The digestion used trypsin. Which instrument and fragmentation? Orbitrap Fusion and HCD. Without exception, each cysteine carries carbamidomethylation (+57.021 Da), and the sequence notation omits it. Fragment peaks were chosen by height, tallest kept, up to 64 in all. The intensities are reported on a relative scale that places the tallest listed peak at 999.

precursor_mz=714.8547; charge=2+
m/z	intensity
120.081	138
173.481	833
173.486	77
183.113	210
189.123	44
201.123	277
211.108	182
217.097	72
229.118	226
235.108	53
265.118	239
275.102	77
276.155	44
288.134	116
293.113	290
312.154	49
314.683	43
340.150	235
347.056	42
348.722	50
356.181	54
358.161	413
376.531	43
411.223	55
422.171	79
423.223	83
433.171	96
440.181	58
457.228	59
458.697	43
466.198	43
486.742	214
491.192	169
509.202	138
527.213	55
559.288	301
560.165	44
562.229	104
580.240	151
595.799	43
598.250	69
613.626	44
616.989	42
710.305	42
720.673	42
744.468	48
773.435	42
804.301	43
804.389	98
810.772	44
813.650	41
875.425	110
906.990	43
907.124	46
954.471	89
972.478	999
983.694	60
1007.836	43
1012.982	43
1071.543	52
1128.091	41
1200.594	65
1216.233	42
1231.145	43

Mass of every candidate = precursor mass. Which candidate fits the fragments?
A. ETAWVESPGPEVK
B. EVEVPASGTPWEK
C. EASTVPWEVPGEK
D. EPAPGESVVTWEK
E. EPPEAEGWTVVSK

Answer B: EVEVPASGTPWEK.

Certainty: 99%
Peak labels: a2 (201.12) | b2-H2O (211.11) | b2 (229.12) | y2 (276.16) | b3-H2O (340.15) | b3 (358.16) | b4 (457.23) | y9++ (486.74) | y4 (559.29) | y7 (804.39) | y8 (875.43) | y9-H2O (954.47) | y9 (972.48) | y10 (1071.54) | y11 (1200.59)